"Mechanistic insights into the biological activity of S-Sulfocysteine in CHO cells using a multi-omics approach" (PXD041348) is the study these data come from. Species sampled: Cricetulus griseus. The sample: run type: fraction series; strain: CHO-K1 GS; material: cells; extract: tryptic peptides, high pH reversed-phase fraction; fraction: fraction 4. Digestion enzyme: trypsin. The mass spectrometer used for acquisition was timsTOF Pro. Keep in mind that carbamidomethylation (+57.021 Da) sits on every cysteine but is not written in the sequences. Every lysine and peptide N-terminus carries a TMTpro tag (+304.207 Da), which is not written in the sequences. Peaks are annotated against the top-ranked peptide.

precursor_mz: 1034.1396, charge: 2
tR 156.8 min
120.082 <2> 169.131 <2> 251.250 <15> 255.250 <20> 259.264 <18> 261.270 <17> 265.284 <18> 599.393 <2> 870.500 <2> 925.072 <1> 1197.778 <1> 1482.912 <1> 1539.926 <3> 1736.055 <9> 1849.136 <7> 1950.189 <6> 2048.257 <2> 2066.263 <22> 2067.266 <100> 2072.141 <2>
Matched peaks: b5 = 1197.78, b8 +PTS = 1482.91, b9 +G = 1539.93, b11 +PV = 1736.06, b12 +L = 1849.14, b12^2 = 925.07, b13 +T = 1950.19, p = 2067.27, imm F = 120.08
Rank 1: LFSLKPTSGPVLTV
ID confidence: 0.90
Molecular formula: C85[13C]14H165N17[15N]4O25
Precursor mass error: +0.5 ppm
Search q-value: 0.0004
Organism: Cricetulus griseus
Measured neutral mass: 2066.265 Da
Termini: one end was not made by the enzyme